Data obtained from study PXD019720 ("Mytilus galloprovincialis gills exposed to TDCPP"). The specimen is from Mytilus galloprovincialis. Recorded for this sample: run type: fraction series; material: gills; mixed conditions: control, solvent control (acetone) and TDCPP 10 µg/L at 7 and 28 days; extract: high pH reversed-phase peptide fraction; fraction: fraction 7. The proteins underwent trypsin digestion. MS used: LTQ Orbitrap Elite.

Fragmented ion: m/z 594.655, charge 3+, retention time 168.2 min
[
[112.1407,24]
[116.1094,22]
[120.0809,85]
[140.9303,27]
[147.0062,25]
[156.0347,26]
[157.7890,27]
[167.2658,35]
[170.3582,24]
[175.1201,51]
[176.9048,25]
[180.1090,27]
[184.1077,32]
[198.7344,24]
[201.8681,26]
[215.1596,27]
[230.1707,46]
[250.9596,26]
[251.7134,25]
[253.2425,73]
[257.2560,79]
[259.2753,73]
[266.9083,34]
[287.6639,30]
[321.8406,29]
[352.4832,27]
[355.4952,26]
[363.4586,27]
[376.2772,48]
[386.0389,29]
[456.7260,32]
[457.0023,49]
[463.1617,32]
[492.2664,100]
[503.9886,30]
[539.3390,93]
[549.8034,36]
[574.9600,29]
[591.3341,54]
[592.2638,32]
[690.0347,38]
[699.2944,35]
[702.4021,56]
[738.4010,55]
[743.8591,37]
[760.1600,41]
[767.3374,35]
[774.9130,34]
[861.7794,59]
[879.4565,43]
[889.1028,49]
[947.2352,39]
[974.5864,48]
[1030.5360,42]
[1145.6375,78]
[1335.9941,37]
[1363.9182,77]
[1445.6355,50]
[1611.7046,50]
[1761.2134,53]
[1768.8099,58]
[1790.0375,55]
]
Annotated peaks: y(1) +K[TMT6plex] (376.28), y(2) +Y (539.34), y(3) +Y (702.40), b(2) +[TMT6plex]-FD (492.27), b(3) +V (591.33), b(4) +F (738.40), imm(F) (120.08), tag ion (230.17)
Top candidate: [TMT6plex]-FDVFASSPYYK[TMT6plex], probability 99%
Molecular formula: C81[13C]8H126N14[15N]2O22; Backbone bonds with an ion: 6 of 10; Protein's organism: Mytilus galloprovincialis